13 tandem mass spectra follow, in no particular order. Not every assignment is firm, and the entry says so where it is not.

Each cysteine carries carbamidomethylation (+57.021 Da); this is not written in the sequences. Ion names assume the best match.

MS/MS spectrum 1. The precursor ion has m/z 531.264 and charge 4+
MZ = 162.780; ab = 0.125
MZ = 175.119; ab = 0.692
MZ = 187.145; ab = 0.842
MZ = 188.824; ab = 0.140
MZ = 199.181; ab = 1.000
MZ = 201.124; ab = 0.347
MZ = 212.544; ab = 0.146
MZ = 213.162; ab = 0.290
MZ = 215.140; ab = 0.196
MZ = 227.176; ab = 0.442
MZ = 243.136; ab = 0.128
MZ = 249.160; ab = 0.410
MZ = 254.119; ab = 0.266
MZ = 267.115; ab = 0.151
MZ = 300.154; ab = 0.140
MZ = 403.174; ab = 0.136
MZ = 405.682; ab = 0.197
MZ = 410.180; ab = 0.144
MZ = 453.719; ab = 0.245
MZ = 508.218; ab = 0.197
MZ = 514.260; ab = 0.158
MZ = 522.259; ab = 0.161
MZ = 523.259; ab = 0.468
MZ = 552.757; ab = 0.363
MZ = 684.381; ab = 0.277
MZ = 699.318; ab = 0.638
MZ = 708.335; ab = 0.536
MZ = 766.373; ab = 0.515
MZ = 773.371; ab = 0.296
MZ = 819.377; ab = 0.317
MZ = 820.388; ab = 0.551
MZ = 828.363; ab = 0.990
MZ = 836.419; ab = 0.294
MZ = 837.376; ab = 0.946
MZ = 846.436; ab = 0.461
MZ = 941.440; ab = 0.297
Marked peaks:
ion	m/z
y1	175.119
y6	699.318
y7	828.363
y8	941.440
y9++	552.757
b6	523.259
y7-H2O++	405.682
y15-NH3++	820.388
internal-ADL	300.154
Best hit: IGHASGPVADLYLEGSDQHR [90%]
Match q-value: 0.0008
From protein: Isoleucine--tRNA ligase (ileS, Q9HVM4)
Protein's organism: Pseudomonas aeruginosa

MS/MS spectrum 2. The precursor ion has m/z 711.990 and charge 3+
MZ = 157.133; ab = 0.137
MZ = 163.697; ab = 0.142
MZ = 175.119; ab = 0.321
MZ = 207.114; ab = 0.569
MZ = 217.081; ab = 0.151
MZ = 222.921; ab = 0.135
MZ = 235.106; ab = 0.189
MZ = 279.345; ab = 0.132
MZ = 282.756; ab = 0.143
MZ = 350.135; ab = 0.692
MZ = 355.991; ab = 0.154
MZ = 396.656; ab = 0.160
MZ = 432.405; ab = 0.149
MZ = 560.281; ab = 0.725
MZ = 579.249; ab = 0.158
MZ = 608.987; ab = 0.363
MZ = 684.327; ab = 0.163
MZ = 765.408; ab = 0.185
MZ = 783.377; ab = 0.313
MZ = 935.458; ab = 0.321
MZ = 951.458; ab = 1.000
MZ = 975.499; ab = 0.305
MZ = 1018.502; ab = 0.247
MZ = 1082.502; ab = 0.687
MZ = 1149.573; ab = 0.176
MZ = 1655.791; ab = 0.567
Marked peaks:
ion	m/z
y1	175.119
y7	783.377
y9	951.458
y15	1655.791
b2	235.106
b3	350.135
a2	207.114
Best hit: YADEPFVDVM[+15.9949]PAGSHPETR [85%]
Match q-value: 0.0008
From protein: N-acetyl-gamma-glutamyl-phosphate reductase (argC, Q9I5Q9)
Protein's organism: Pseudomonas aeruginosa

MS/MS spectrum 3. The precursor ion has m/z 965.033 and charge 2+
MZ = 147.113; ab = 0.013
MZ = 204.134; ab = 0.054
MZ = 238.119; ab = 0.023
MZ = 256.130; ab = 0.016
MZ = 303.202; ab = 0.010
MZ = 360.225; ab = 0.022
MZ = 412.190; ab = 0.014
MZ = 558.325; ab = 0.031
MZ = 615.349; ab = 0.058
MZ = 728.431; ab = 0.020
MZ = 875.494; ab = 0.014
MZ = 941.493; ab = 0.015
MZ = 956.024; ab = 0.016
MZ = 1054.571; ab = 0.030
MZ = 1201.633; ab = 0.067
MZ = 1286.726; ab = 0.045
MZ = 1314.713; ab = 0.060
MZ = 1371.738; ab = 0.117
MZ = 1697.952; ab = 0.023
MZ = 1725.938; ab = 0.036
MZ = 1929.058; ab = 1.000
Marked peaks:
ion	m/z
y1	147.113
y2	204.134
y3	303.202
y4	360.225
y6	558.325
y7	615.349
y8	728.431
y9	875.494
b4	412.190
b9	941.493
b10	1054.571
b11	1201.633
b12	1314.713
b13	1371.738
b17	1725.938
a12	1286.726
p-H2O++	956.024
p	1929.058
internal-GPT-H2O	238.119
internal-GPT	256.130
Best hit: [-17.0265]-QGSRPIATFLFLGPTGVGK [99%]
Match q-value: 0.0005

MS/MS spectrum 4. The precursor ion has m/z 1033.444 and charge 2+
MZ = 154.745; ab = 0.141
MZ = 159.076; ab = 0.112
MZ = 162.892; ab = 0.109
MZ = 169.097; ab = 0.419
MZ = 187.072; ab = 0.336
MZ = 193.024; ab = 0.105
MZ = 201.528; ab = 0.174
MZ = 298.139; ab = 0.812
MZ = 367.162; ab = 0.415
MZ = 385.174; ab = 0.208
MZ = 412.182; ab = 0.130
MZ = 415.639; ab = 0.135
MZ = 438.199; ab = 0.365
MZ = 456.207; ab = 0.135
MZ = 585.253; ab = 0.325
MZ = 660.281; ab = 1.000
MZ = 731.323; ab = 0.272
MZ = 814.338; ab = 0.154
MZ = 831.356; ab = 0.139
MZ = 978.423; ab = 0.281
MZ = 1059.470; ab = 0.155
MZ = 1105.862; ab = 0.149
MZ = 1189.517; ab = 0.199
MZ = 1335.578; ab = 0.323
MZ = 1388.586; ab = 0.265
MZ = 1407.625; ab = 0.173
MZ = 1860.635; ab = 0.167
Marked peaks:
ion	m/z
y7	660.281
y8	731.323
b9	831.356
b10	978.423
b13	1335.578
y2-H2O	187.072
b5-NH3	412.182
b9-NH3	814.338
b11-H2O	1059.470
b12-NH3	1189.517
b14-H2O	1388.586
internal-SA	159.076
internal-AP	169.097
internal-EAP	298.139
internal-PAES	385.174
internal-PAESAE	585.253
Best hit: QGAATSADEFVEEAPAESAEG [60%]

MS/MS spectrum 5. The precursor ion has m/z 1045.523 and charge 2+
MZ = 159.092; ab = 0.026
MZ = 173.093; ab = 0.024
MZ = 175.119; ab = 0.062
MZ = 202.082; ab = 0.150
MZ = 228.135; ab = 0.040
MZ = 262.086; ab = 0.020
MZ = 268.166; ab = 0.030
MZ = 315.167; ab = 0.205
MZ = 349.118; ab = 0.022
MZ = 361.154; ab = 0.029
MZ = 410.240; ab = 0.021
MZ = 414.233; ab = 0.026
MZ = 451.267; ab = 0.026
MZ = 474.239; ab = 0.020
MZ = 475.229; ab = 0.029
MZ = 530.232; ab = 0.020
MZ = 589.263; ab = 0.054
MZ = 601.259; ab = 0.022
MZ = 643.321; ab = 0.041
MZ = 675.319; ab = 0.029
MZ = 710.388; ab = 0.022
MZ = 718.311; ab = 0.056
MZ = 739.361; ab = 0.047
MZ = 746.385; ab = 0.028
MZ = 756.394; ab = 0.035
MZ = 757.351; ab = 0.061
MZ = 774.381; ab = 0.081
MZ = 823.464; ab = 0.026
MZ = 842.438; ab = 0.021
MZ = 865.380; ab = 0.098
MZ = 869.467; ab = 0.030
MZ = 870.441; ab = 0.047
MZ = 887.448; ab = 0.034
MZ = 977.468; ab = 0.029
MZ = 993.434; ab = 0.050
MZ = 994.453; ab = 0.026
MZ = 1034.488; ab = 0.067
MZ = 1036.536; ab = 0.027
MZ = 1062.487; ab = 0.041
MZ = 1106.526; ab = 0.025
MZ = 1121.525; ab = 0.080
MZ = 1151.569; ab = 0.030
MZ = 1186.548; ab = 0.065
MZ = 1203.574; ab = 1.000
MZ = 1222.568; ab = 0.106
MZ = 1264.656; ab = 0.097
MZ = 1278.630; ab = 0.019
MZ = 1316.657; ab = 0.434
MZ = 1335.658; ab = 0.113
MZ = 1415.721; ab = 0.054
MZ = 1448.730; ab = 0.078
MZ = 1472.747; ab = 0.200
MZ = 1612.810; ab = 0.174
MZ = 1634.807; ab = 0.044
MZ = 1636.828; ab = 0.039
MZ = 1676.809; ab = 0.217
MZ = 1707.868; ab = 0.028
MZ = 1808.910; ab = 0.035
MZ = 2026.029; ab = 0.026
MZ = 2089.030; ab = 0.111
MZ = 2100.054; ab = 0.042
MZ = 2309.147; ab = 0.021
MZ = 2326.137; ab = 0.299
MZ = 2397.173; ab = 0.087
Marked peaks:
ion	m/z
y1	175.119
y4	475.229
y5	589.263
y6	718.311
y7	865.380
y8	993.434
y9	1106.526
y10	1203.574
y11	1316.657
y12	1415.721
y13	1472.747
y15	1676.809
b2	202.082
b3	315.167
b4	414.233
b7	675.319
b8	774.381
y10-NH3	1186.548
y15-CH4SO	1612.810
b6-NH3	601.259
b8-CH4SO	710.388
b8-NH3	757.351
b9-CH4SO	823.464
b9-NH3	870.441
a8	746.385
internal-NL	228.135
internal-GM[+15.9949]G	262.086
internal-VGM[+15.9949]G	361.154
Best hit: SNLVGM[+15.9949]GVLPLQFENGQDR [99%]
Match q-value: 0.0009
From protein: Aconitate hydratase A (acnA, Q9I3F5)
Protein's organism: Pseudomonas aeruginosa

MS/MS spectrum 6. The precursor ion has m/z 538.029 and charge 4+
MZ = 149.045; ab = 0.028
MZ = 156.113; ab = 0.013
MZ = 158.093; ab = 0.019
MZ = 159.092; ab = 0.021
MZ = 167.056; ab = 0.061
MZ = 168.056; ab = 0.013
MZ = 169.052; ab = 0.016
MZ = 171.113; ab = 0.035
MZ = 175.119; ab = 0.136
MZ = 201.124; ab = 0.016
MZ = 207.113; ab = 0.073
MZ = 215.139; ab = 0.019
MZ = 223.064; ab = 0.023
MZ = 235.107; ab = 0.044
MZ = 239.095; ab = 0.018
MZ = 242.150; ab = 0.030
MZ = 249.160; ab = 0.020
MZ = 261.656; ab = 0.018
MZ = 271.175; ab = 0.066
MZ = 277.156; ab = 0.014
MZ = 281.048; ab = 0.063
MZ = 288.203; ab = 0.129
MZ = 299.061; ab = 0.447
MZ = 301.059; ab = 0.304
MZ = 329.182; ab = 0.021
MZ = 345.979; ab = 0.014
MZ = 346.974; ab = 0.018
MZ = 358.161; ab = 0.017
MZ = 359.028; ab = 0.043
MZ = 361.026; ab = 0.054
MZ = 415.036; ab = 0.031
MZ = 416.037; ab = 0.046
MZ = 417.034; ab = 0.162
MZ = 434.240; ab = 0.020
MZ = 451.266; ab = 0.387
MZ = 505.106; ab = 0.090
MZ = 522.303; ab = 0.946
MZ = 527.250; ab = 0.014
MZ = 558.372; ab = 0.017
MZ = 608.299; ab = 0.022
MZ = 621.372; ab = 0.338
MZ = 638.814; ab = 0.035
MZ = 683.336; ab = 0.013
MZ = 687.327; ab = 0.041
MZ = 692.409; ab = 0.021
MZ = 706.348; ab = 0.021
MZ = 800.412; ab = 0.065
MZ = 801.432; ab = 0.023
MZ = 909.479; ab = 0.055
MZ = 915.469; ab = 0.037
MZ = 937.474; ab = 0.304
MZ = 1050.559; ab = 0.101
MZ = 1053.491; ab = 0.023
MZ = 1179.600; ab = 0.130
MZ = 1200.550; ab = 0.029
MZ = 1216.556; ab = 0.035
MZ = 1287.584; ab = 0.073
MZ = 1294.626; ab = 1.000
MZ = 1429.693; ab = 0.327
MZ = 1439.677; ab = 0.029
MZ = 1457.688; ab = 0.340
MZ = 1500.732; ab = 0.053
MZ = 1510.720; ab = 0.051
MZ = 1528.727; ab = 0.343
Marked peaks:
ion	m/z
y1	175.119
y2	288.203
y3	451.266
y4	522.303
y4++	261.656
y5	621.372
y6	692.409
b3	242.150
b4	329.182
b7	687.327
b8	800.412
b9	937.474
b10	1050.559
b11	1179.600
b12	1294.626
b13	1457.688
b14	1528.727
y1-NH3	158.093
y2-NH3	271.175
y3-NH3	434.240
b12-H2O++	638.814
b13-H2O	1439.677
b14-H2O	1510.720
a9	909.479
a13	1429.693
a14	1500.732
internal-GL	171.113
internal-LS	201.124
internal-YA-CO	207.113
internal-YA	235.107
internal-YL-CO	249.160
internal-YL	277.156
internal-IED	358.161
Best hit: AGLSKDDLHIEDYAVAYLR [99%]
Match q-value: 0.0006
From protein: NAD-specific glutamate dehydrogenase (gdhB, Q9HZE0)
Protein's organism: Pseudomonas aeruginosa

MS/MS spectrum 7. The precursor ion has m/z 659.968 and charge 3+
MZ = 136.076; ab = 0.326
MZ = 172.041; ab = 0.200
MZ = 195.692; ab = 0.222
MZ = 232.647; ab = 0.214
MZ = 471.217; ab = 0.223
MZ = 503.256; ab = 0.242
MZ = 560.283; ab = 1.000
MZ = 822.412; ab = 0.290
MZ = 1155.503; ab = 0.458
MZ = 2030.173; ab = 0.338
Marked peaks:
ion	m/z
y5	560.283
Best hit: M[+15.9949]DDATALQADALEGGDGRR [60%]

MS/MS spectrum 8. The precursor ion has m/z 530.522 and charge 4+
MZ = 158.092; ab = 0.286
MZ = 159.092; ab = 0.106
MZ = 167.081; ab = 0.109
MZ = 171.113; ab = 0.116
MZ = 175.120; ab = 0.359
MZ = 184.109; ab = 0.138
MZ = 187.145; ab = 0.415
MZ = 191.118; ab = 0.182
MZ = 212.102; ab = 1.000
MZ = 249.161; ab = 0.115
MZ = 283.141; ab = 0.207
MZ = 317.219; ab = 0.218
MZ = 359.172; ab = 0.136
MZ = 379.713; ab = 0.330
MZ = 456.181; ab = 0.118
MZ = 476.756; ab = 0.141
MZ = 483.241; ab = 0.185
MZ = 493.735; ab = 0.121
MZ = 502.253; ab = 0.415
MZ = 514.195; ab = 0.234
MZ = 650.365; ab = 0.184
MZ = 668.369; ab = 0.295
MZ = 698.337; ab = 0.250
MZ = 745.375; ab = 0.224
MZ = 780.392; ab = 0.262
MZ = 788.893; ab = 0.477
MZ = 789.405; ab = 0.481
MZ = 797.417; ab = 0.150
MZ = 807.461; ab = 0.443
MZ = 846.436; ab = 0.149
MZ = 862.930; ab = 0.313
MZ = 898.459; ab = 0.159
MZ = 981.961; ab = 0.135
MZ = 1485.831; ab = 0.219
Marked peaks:
ion	m/z
y1	175.120
y4	483.241
y8++	476.756
y13++	745.375
y14++	788.893
y18++++	502.253
b13++	698.337
y1-NH3	158.092
y14-NH3++	780.392
internal-PNA	283.141
Best hit: LPNAFSGTELHDLLQNHGR [90%]
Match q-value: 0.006

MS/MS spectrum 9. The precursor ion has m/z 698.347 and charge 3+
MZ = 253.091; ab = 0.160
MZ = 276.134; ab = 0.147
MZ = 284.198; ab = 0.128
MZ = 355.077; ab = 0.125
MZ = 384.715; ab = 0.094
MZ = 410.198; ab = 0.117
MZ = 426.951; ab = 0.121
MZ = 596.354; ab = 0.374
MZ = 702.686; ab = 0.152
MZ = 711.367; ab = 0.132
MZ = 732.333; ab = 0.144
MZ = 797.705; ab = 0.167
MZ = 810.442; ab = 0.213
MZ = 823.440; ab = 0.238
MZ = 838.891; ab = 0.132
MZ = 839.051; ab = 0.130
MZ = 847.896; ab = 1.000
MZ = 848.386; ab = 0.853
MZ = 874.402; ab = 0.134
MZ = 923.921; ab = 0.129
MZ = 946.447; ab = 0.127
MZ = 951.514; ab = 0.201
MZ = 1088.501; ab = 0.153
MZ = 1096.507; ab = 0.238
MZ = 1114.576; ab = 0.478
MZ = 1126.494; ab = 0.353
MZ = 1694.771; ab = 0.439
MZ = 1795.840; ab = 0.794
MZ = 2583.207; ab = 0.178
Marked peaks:
ion	m/z
y6	732.333
y8	874.402
y10	1126.494
y16	1694.771
y16++	847.896
y17	1795.840
y16-H2O++	838.891
y18-NH3++	946.447
Best hit: ALLTPDATAIHDAAGSYSYR [90%]
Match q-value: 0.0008
From protein: Pyochelin synthetase PchF (pchF, Q9HWG4)
Protein's organism: Pseudomonas aeruginosa

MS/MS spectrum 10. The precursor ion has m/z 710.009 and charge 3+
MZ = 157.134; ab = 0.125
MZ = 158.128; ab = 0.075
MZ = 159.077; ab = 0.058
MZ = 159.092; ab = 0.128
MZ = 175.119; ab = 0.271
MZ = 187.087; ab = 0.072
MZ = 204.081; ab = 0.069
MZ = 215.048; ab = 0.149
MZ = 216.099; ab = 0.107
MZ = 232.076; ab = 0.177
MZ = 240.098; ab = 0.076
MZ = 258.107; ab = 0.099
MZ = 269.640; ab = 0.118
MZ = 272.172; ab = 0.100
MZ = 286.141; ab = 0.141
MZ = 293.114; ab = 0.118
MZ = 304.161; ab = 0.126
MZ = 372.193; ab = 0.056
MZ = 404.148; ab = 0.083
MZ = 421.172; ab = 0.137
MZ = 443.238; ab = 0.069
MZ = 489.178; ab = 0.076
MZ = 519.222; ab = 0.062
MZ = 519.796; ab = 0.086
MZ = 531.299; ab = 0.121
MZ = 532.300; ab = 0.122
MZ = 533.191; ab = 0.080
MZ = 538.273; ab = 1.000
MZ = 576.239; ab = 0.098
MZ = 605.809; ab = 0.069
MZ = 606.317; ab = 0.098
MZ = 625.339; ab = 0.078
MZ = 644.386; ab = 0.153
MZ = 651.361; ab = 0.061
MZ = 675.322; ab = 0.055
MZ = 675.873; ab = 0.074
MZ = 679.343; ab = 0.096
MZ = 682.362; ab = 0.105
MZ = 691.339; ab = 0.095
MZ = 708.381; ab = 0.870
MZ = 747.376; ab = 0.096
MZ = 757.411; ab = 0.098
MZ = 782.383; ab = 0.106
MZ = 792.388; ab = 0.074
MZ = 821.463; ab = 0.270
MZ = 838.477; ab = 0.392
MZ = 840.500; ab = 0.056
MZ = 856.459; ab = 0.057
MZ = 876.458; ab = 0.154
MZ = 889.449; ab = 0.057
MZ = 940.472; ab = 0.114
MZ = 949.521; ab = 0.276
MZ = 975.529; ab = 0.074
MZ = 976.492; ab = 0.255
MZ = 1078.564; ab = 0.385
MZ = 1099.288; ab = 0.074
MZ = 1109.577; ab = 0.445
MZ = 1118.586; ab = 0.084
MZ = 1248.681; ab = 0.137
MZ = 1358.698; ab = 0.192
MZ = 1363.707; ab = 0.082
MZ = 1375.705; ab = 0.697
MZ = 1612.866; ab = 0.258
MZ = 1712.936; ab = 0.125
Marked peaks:
ion	m/z
y1	175.119
y2	304.161
y4	538.273
y4++	269.640
y5	651.361
y6	708.381
y7	821.463
y8	949.521
y9	1078.564
y11	1248.681
y12	1363.707
y12++	682.362
b2	232.076
b4	489.178
y16-NH3++	940.472
a2	204.081
internal-QE-H2O	240.098
internal-QE	258.107
internal-LDG	286.141
internal-EY	293.114
internal-QEY	421.172
Best hit: ACQEYLDGIEQLGLPHER [99%]
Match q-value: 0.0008
From protein: Phenylalanine-4-hydroxylase (phhA, P43334)
Protein's organism: Pseudomonas aeruginosa

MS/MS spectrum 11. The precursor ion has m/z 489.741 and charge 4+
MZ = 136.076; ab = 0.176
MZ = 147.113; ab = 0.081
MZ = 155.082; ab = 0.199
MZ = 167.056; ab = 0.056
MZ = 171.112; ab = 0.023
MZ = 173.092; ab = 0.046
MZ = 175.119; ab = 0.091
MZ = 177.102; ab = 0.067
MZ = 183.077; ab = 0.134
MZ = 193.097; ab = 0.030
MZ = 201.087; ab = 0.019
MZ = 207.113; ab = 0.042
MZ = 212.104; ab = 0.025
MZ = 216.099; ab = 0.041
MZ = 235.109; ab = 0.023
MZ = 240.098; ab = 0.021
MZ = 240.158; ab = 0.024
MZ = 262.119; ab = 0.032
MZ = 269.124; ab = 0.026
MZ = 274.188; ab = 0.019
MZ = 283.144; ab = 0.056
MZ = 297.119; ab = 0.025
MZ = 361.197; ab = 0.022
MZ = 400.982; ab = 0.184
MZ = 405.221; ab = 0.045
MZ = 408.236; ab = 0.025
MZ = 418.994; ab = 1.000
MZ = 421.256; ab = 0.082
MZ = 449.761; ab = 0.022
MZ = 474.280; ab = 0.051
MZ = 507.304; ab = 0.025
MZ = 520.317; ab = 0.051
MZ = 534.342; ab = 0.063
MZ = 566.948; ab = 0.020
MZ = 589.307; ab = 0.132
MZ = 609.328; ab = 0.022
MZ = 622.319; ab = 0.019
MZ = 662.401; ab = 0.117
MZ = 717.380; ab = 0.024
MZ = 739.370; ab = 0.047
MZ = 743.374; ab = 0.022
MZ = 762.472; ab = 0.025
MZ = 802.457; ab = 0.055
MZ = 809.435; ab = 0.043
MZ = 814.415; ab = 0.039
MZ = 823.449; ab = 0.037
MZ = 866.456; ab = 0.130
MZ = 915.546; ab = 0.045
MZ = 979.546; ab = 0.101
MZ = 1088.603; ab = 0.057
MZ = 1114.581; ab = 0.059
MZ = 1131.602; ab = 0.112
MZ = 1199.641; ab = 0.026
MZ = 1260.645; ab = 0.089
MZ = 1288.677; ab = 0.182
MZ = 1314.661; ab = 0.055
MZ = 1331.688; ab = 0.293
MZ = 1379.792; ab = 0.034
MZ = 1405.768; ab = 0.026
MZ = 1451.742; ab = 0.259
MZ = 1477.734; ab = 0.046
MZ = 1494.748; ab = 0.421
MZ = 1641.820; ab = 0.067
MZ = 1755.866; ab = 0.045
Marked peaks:
ion	m/z
y1	147.113
y11	1260.645
y12	1331.688
b14	1494.748
y12-NH3	1314.661
y15-NH3++	814.415
b14-NH3	1477.734
Best hit: [-17.0265]-QEAAELADQLTVELDEAK [40%]

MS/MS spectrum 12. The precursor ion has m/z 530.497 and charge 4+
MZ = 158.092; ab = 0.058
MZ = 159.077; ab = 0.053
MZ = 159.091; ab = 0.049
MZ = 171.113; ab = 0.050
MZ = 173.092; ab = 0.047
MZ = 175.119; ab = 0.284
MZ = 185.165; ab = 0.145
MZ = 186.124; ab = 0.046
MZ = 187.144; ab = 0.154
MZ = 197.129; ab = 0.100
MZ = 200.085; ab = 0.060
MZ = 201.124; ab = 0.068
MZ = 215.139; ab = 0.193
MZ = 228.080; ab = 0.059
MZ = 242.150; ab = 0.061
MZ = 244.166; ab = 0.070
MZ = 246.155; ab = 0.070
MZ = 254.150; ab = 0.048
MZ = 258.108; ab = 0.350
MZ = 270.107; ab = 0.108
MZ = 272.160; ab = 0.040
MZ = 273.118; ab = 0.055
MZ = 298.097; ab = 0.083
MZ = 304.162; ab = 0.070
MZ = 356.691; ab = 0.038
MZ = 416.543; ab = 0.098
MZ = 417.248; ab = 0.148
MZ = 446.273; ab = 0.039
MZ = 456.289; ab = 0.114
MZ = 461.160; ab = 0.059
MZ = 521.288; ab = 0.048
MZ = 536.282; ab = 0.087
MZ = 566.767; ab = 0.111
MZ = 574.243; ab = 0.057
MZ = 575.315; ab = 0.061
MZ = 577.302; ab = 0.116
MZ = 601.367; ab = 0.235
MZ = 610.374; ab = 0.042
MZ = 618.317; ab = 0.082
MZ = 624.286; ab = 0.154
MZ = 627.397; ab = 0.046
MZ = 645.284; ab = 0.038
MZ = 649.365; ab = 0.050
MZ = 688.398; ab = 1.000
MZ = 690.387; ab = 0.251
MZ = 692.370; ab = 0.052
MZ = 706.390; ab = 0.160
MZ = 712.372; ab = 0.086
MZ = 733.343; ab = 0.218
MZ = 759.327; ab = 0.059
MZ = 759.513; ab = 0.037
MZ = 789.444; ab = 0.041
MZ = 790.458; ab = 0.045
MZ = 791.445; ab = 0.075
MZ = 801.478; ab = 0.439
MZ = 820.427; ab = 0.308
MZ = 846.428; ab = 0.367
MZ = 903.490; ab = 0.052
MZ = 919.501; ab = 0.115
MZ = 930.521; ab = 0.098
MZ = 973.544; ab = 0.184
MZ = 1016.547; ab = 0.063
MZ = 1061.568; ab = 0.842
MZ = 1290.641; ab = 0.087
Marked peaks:
ion	m/z
y1	175.119
y4	446.273
y5	575.315
y6	712.372
y6++	356.691
y10++	566.767
y11++	624.286
b2	298.097
b3	461.160
b4	574.243
b5	645.284
b6	759.327
y1-NH3	158.092
Best hit: CHYLANIDGSEFHELASR [90%]
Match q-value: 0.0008
From protein: Glucose-6-phosphate isomerase (pgi, Q9HV67)
Protein's organism: Pseudomonas aeruginosa

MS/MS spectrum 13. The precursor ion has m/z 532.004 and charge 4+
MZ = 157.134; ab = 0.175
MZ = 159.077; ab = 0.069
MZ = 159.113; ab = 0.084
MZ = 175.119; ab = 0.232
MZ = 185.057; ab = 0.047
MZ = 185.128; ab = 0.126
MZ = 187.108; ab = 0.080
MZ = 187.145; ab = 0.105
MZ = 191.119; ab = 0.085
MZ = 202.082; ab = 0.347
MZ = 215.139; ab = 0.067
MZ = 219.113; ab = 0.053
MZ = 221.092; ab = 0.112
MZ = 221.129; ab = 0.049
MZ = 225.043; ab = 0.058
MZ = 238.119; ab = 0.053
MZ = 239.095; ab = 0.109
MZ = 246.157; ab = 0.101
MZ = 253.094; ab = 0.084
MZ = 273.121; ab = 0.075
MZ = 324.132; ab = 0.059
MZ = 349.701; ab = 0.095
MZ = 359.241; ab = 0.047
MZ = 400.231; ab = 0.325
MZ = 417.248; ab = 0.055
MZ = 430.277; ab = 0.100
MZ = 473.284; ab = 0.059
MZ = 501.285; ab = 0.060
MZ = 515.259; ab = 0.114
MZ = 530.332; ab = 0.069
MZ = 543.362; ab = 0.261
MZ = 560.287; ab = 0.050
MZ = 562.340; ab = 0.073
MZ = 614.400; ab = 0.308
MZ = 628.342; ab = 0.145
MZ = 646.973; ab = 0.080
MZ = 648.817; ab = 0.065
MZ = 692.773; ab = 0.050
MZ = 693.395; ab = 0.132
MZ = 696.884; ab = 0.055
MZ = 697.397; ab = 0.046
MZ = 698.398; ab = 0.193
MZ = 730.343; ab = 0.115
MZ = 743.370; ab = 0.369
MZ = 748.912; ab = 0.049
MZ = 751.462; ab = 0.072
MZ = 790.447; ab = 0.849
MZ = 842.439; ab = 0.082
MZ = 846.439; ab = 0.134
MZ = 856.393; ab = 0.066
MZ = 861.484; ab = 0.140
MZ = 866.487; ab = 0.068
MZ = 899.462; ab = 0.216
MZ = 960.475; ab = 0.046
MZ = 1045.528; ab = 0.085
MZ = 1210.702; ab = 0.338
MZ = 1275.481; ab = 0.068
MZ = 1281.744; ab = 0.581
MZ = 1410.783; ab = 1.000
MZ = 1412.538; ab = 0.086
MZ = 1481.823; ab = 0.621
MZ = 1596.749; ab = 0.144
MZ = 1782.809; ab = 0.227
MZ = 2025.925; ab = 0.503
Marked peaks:
ion	m/z
y1	175.119
y2	246.157
y3	359.241
y4	430.277
y5	543.362
y6	614.400
y7	751.462
y8	866.487
y12++	648.817
y13++	730.343
y14	1596.749
y15++	856.393
y16	1782.809
y18+++	646.973
y19	2025.925
b2	187.108
a2	159.113
internal-ADH	324.132
Best hit: VSGVADHYAEDDDHALAIAR [99%]
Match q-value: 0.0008

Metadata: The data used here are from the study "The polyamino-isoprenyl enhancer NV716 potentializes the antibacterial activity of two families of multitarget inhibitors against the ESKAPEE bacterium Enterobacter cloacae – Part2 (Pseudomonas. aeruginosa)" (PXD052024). The sample was prepared from Pseudomonas aeruginosa BWHPSA046. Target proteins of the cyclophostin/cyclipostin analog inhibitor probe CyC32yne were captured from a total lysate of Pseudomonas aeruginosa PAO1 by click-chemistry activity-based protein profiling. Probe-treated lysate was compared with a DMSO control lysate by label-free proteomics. Lysate (1 mg/mL) incubated with CyC32yne 200 µM or DMSO overnight; click reaction with desthiobiotin-PEG3-azide; acetone precipitation; streptavidin enrichment; in-gel trypsin digestion; nanoLC-MS/MS on Q Exactive Plus (HCD). The protease used was trypsin. Spectra were acquired on Q Exactive Plus. Fragment peaks have been charge-reduced to 1+ wherever their charge could be determined.